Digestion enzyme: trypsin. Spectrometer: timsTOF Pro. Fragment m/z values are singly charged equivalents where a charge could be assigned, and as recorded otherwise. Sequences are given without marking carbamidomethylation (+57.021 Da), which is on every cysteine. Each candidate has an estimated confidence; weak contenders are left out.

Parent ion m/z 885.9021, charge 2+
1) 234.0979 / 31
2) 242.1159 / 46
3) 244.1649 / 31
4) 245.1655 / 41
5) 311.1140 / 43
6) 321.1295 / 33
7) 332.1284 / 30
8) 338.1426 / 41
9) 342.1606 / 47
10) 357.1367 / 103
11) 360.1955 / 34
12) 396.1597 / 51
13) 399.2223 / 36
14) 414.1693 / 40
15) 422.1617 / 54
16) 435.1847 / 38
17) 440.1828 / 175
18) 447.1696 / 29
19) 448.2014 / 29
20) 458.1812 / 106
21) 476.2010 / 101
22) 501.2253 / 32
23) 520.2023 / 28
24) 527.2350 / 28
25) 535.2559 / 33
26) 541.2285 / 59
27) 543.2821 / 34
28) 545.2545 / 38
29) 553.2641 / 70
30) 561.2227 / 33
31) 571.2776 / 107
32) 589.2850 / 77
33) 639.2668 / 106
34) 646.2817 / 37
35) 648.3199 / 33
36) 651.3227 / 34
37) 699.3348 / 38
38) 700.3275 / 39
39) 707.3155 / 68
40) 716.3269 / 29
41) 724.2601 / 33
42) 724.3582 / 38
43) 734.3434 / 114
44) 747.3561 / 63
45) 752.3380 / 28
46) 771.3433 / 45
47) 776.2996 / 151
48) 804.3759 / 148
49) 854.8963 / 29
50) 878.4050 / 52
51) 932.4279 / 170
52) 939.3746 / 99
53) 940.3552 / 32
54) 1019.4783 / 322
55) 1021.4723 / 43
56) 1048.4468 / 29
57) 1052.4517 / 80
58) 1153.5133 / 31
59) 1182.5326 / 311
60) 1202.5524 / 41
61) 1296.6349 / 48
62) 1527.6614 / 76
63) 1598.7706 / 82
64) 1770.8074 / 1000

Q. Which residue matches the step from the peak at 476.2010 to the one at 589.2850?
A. The separation is 113.0840, consistent with leucine or isoleucine (L/I) at residue mass 113.0841.

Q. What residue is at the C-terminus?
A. The residue is lysine (K).

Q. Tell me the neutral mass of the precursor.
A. First m/z − 1.00728, then × 2: 1769.790 Da.

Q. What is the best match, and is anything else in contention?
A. GDTTTLYSQGGHGHDPK (0.99)

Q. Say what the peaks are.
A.
1770.8074 p
1019.4783 y10
1182.5326 y11
932.4279 y9
804.3759 y8
734.3434 b7-H2O
571.2776 b6-H2O
458.1812 b5-H2O
357.1367 b4-H2O
476.2010 b5
1598.7706 y15
589.2850 b6
1527.6614 b15
553.2641 y5
747.3561 y7
342.1606 y3-NH3
724.3582 a7
535.2559 y5-H2O
648.3199 y12++
501.2253 y10-H2O++
244.1649 y2
752.3380 b7

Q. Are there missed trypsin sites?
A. The peptide contains none.